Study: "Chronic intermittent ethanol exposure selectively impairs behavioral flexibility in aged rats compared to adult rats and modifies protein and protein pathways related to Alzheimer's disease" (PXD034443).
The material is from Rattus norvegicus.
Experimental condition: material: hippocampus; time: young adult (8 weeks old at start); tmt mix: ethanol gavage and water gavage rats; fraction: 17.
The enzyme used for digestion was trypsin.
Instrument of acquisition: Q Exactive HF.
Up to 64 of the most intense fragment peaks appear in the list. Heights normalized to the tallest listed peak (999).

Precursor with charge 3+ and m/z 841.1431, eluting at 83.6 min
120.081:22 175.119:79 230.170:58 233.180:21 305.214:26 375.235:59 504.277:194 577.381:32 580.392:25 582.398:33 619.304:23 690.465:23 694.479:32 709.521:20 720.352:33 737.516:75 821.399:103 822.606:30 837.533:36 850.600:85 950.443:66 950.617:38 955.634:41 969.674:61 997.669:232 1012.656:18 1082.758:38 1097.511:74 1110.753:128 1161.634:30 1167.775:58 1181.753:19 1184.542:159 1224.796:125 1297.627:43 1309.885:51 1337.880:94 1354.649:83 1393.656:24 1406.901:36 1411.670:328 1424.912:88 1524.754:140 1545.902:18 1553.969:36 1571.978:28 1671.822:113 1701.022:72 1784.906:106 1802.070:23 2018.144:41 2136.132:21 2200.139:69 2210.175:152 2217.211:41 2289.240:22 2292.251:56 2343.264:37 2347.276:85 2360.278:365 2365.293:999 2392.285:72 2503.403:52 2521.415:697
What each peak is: 2521.415 [parent] | 1411.670 [y13] | 997.669 [b3] | 504.277 [y4] | 1184.542 [y10] | 1524.754 [y14] | 1110.753 [b4] | 1224.796 [b6] | 1671.822 [y15] | 1784.906 [y16] | 821.399 [y7] | 1337.880 [b7] | 1424.912 [b8] | 850.600 [b2] | 1354.649 [y12] | 175.119 [y1] | 737.516 [b1] | 1097.511 [y9] | 1701.022 [b10] | 950.443 [y8] | 969.674 [a3] | 375.235 [y3] | 1167.775 [b5] | 1309.885 [a7] | 1297.627 [y11] | 2018.144 [b13] | 2217.211 [b15-17] | 1082.758 [a4] | 1553.969 [b9-18] | 1406.901 [b8-18] | 720.352 [y6] | 822.606 [a2] | 1571.978 [b9] | 305.214 [cleaved tag] | 1393.656 [y13-18] | 1802.070 [b11] | 619.304 [y5] | 120.081 [imm F] | 709.521 [a1]
Peptide: [+304.2071]-K[+304.2071]LFIGGLSFETTDESLR
Assignment confidence: secure
Modified residues: a TMTpro tag on the N-terminus and a TMTpro tag on K1 | Chemical formula: C102[13C]14H187N23[15N]4O34 | Calculated monoisotopic mass: 2520.4085 Da | Error: -0.4 ppm | Bond coverage: 15 of 16 | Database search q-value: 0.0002 | Source protein: Heterogeneous nuclear ribonucleoprotein A1 (Hnrnpa1, P04256) | Organism: Rattus norvegicus | Order taken from the database: S15-L16